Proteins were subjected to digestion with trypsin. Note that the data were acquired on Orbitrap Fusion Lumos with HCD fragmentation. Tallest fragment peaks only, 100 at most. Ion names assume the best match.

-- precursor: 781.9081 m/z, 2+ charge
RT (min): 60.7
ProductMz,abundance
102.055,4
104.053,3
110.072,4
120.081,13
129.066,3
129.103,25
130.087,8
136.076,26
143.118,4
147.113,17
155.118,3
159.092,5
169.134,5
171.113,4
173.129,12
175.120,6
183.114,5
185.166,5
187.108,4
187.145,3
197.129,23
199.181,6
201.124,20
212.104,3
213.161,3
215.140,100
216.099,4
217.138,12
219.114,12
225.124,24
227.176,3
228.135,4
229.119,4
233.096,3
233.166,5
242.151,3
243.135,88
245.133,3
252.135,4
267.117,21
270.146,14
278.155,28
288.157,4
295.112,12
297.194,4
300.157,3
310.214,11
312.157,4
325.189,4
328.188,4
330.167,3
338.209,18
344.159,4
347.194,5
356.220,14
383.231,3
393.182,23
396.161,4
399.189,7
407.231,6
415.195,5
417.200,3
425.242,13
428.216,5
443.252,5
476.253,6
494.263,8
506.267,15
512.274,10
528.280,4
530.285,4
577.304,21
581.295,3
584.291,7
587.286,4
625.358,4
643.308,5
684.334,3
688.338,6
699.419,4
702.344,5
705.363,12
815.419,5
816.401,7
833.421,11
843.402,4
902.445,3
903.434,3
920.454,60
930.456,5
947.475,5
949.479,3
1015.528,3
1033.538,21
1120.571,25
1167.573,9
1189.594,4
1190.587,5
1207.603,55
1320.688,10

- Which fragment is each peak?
  102.055: a_1; 104.053: imm M; 129.103: y_1-H2O; 130.087: y_1-NH3; 147.113: y_1; 173.129: int(IS-CO); 183.114: int(IS-H2O); 199.181: int(LI-CO); 201.124: int(IS); 215.140: a_2; 216.099: int(SQ); 225.124: b_2-H2O; 227.176: int(LI); 229.119: int(LD); 243.135: b_2; 270.146: int(ISS-H2O); 278.155: y_2; 288.157: int(ISS); 300.157: int(ALD); 338.209: b_3-H2O; 344.159: int(SQQ); 356.220: b_3; 393.182: y_3; 415.195: int(SQQA); 425.242: b_4-H2O; 428.216: int(QALD); 443.252: b_4; 506.267: y_4; 512.274: b_5-H2O; 530.285: b_5; 577.304: y_5; 625.358: b_6-H2O; 688.338: y_6-NH3; 705.363: y_6; 816.401: y_7-NH3; 833.421: y_7; 902.445: y_8-H2O; 903.434: y_8-NH3; 920.454: y_8; 1015.528: y_9-H2O; 1033.538: y_9; 1120.571: y_10; 1189.594: y_11-H2O; 1190.587: y_11-NH3; 1207.603: y_11; 1320.688: y_12

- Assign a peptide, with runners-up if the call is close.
  ELISSLSQQALDMK
Confidence: 0.99

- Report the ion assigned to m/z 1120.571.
  m/z 1120.571 is identified as y_10, representing the last 10 residues (SLSQQALDMK), charge 1+.